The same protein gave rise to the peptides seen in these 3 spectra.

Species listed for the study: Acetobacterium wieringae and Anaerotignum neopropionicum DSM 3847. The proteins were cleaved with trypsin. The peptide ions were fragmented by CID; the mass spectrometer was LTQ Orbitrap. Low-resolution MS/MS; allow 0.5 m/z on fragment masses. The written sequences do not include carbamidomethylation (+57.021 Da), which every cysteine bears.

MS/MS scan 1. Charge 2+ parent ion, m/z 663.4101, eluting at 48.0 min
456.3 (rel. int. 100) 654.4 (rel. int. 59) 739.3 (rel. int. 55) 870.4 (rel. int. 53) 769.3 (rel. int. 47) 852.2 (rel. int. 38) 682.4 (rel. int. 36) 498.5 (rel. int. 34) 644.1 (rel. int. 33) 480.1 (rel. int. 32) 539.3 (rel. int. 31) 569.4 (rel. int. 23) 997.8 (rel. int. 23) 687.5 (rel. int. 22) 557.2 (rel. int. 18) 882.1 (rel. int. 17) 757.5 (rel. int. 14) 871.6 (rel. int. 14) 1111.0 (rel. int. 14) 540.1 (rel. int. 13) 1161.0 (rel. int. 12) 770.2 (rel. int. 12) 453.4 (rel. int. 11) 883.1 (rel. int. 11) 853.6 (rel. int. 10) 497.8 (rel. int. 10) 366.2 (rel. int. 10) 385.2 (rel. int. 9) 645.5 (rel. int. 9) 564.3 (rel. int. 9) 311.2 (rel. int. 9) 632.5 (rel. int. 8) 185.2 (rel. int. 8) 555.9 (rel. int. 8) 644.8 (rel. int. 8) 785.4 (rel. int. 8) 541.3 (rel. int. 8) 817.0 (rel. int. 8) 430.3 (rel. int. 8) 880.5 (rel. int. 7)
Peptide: NTLDLSIIPVLK
Confidence in the match: very strong, 99%
Could also be: none in contention
Fragment assignments:
y4 456.3
prec-H2O^2+ 654.4
b7-H2O 739.3
b8 870.4
y7 769.3
y6 682.4
b6 644.1
b5-H2O 539.3
y5 569.4
y9 997.8
b5 557.2
b7 757.5
b8 13C 871.6
y7 13C 770.2
y7^2+ 385.2
b3-H2O 311.2
y10^2+ 555.9

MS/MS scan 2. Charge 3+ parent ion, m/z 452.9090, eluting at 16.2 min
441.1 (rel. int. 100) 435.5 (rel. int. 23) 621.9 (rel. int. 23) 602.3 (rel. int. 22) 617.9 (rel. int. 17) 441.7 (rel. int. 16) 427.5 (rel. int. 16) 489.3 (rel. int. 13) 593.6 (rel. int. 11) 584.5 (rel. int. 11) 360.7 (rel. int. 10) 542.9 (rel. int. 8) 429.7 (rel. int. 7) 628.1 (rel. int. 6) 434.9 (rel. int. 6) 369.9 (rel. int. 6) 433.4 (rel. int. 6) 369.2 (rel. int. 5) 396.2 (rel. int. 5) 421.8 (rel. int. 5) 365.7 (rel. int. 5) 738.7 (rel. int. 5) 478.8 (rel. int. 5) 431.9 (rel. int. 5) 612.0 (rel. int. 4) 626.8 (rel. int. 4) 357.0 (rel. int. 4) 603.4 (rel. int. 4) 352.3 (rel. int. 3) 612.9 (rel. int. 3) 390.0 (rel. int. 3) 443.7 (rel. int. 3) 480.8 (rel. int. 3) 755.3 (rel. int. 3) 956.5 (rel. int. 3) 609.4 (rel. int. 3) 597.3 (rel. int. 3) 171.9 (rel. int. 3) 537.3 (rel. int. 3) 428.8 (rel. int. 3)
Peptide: NGTKPEQIDNLK
Confidence in the match: very strong, 99%
Could also be: none in contention
Fragment assignments:
y11^2+ 621.9
y5 602.3
y4 489.3
y10^2+ 593.6
y10-H2O^2+ or y5-H2O 584.5
y9^2+ 542.9
b8^2+ 434.9
y6^2+ 365.7
y8^2+ 478.8
y5 13C 603.4
b7 755.3
y8 956.5
b6-H2O 609.4
b2 171.9

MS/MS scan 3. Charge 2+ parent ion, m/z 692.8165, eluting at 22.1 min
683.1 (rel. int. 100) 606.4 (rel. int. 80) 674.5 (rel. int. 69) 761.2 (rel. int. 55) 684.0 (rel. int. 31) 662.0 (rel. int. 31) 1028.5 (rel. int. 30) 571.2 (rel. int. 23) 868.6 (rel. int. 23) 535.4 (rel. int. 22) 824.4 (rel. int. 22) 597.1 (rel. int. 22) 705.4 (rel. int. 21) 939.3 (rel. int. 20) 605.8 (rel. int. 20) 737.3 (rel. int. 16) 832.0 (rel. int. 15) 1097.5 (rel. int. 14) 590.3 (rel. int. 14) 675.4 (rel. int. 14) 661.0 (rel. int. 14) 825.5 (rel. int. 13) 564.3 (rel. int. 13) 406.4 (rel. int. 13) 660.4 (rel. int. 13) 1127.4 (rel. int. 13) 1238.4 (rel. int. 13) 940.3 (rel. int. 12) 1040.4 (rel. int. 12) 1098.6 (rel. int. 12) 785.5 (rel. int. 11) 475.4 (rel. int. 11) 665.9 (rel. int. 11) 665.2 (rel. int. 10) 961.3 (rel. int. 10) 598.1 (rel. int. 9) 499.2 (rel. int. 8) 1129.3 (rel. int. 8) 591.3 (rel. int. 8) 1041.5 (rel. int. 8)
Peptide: EQVCYVAECVK
Confidence in the match: very strong, 99%
Could also be: none in contention
Fragment assignments:
y5 606.4
y8 1028.5
y7 868.6
y4 535.4
y6 705.4
y9^2+ 564.3
y3 406.4

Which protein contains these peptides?
Phospho-2-dehydro-3-deoxyheptonate aldolase (aroF, A0A136WFW4, Anaerotignum neopropionicum).

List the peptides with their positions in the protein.
NGTKPEQIDNLK (7-18), EQVCYVAECVK (108-118), NTLDLSIIPVLK (247-258).

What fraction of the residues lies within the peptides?
Coverage: 35 of 337 residues, 10%.